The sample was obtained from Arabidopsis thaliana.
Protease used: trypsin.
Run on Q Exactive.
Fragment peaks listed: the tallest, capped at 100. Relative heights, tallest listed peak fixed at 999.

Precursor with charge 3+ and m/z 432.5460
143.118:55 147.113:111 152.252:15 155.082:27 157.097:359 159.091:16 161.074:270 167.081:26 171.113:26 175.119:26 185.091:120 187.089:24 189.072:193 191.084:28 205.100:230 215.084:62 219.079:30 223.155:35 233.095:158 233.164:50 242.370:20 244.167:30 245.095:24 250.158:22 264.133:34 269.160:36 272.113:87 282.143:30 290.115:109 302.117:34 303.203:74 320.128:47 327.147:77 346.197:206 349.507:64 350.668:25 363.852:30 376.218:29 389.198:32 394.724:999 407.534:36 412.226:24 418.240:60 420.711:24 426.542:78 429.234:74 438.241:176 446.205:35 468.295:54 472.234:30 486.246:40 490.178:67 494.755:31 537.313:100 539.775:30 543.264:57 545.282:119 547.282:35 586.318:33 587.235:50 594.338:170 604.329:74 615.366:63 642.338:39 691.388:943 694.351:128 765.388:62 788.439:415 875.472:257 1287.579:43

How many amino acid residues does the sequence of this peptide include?
Residues: 13.

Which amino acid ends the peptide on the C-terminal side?
Lysine (K).

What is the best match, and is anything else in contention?
GMTMSPPGPHGVK 99%

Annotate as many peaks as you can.
y1 = 147.113, internal-PG = 155.082, internal-GV = 157.097, a2 = 161.074, internal-SP-H2O = 167.081, internal-SP = 185.091, internal-MS-CO = 191.084, internal-MT-CO = 205.100, internal-MT-H2O = 215.084, internal-MS = 219.079, internal-MT = 233.095, internal-SPP-H2O = 264.133, y5^2+ = 269.160, internal-SPP = 282.143, b3 = 290.115, internal-TMS-H2O = 302.117, y3 = 303.203, internal-TMS = 320.128, y7^2+ = 346.197, y8^2+ = 394.724, p-H2O^3+ = 426.542, y9-H2O^2+ = 429.234, y9^2+ = 438.241, internal-PPGPH = 486.246, b5-H2O = 490.178, y10-H2O^2+ = 494.755, y5 = 537.313, internal-PPGPHG = 543.264, y11-H2O^2+ = 545.282, b6-H2O = 587.235, y6 = 594.338, y7 = 691.388, y8 = 788.439, y9 = 875.472

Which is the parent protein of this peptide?
Aconitate hydratase 1 (ACO1, Q42560), residues 655 to 667.